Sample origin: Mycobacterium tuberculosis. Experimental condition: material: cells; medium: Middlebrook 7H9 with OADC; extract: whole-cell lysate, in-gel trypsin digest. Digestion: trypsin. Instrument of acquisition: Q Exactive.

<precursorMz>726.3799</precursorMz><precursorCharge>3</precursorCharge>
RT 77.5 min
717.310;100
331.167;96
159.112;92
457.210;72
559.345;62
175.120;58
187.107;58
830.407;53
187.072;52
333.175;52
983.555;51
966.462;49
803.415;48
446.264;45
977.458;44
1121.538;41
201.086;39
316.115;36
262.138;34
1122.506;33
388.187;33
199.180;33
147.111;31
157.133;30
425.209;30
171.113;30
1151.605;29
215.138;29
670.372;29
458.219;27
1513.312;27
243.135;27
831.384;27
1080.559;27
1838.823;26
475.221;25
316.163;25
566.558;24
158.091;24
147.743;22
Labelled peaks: y1 147.111 | y2 262.138 | y3 333.175 | y4 446.264 | y5 559.345 | y7 803.415 | y8 966.462 | b2 187.107 | b7 670.372 | y8-NH3++ 475.221 | b11-H2O 1080.559 | a2 159.112 | int(GEE) 316.115
Peptide: SVAELVALGEEIYDEIIADK
Confidence: fairly high, 90%
Alternative assignments: none
Modified residues: none | Theoretical neutral mass: 2176.1151 Da | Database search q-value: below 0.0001 | From protein: Phosphoserine phosphatase SerB1 (serB1, P9WGJ3) | Protein positions: 127-146 | Stretches of unproven order: S1-V2, A3-A7, L8-I12, D14-E15